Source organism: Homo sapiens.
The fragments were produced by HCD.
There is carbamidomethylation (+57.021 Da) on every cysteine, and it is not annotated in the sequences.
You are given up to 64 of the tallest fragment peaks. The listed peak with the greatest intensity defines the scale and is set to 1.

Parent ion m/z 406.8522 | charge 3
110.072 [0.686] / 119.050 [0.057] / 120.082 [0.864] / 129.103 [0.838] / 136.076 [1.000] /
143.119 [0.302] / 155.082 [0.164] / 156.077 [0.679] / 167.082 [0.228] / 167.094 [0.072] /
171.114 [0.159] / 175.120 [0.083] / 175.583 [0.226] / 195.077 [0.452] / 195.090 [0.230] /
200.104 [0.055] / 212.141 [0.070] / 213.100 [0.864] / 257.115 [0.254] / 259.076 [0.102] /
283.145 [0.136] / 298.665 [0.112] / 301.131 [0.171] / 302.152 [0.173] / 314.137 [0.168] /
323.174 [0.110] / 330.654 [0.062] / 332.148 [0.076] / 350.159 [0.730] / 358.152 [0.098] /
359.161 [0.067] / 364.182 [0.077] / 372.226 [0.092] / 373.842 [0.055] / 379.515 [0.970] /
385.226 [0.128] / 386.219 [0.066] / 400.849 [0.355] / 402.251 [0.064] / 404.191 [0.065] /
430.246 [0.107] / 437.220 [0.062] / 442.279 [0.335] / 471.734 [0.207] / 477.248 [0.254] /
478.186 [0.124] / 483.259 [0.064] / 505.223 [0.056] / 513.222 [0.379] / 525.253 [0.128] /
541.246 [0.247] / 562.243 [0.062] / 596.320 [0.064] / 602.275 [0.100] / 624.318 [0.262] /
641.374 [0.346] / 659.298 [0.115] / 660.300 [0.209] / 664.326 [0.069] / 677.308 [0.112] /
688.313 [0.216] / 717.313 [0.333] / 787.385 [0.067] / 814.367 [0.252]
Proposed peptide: EM(ox)KPGFYHGH - secure, 99%
Error: +4.9 ppm | Share of listed intensity explained: 57% | Bonds covered: 8 of 9 | Precursor neutral mass: 1217.535 Da | Residues whose order the peaks leave open: E1-M2
Ions assigned: immonium H at 110.072, immonium F at 120.082, immonium Y at 136.076, internal-PG at 155.082, y1 at 156.077, y3²⁺ at 175.583, y2-H2O at 195.090, y2 at 213.100, y4²⁺ at 257.115, b2-H2O at 259.076, internal-YH at 301.131, internal-PGF at 302.152, y5²⁺ at 330.654, y3-H2O at 332.148, y3 at 350.159, internal-YHG at 358.152, y6²⁺ at 359.161, precursor-H2O³⁺ at 400.849, internal-KPGF at 430.246, y8²⁺ at 471.734, internal-GFYH at 505.223, y4 at 513.222, b5-H2O at 541.246, internal-PGFYH at 602.275, internal-PGFYHG at 659.298, b6-H2O at 688.313, y6 at 717.313, y7 at 814.367